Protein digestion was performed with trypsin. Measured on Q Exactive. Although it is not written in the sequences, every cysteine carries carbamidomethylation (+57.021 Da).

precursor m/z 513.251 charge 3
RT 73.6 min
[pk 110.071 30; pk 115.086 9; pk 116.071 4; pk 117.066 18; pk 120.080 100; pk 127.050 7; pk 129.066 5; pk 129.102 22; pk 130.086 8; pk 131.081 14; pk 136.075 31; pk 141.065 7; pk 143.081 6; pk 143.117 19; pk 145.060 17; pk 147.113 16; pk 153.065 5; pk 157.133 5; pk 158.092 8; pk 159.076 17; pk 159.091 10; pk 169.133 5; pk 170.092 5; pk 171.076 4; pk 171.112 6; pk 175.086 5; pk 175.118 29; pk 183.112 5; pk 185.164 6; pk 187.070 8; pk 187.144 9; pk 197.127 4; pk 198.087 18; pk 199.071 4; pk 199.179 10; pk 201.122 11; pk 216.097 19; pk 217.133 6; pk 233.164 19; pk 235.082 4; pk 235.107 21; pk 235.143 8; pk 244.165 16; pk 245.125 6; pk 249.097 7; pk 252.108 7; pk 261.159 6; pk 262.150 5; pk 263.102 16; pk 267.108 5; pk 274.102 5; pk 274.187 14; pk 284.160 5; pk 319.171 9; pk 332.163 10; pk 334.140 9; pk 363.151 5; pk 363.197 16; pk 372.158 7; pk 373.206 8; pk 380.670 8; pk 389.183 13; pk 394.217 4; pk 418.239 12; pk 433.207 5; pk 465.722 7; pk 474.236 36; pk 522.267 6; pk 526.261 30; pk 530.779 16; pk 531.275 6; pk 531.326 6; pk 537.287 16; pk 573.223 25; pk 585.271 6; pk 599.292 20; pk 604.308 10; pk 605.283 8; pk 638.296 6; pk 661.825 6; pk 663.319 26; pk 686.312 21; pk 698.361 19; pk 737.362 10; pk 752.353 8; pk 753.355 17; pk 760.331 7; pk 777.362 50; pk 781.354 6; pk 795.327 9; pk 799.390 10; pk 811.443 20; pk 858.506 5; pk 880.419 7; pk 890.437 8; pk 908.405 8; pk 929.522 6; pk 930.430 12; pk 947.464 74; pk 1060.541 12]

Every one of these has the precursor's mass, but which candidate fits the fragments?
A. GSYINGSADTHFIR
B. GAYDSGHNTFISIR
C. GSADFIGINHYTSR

GSADFIGINHYTSR, choice C.

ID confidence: 99%
Explained peaks: Imm-F 120.080; y8 947.464; y6 777.362; y8++ 474.236; Imm-Y 136.075; Imm-H 110.071; y4 526.261; y1 175.118; y5 663.319; int(DF-CO) 235.107; int(FI-CO) 233.164; b3 216.097; int(IG-CO) 143.117; b3-H2O 198.087; a2 117.066; int(SA) 159.076; b2 145.060; int(DF) 263.102; y3 363.197; y9++ 530.779; int(SA-CO) 131.081; y6++ 389.183; y9 1060.541; y5++ 332.163; y10++ 604.308; int(ADF) 334.140; y6-NH3++ 380.670; int(AD) 187.070; y1-NH3 158.092; y7 890.437; y8-NH3++ 465.722; b2-H2O 127.050; int(NH) 252.108; int(SA-H2O) 141.065; y6-NH3 760.331; y11++ 661.825; y9-NH3++ 522.267; int(IG) 171.112; int(FI) 261.159; y2-NH3 245.125; int(DFIG) 433.207; y2 262.150; int(SAD) 274.102